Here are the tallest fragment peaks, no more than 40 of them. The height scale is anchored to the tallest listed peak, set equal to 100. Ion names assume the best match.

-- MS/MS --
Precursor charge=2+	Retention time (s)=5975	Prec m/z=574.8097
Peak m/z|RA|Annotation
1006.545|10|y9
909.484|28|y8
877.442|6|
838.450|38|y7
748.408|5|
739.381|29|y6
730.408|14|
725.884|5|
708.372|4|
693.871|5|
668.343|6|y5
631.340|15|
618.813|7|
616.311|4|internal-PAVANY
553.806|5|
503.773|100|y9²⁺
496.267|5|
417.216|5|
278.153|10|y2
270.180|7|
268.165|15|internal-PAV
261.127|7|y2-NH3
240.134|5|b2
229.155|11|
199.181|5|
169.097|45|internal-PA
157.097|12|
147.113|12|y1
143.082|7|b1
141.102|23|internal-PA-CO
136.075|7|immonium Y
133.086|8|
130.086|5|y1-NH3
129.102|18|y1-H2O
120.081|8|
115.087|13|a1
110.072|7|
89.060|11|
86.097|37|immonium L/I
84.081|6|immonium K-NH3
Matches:
1) [Carbamyl]-VPAVANYIMK, 0.99
Chemical formula: C52H85N13O14S; Calculated mass: 1147.6060 Da; Observed mass: 1147.605 Da; Residues whose order the peaks leave open: N6-I8

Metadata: The sample is from Homo sapiens. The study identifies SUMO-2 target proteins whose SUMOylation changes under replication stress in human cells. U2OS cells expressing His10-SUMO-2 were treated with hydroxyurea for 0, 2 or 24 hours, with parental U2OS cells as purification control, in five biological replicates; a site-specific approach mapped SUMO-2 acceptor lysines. Cleavage enzyme: trypsin. The spectra were recorded with HCD fragmentation.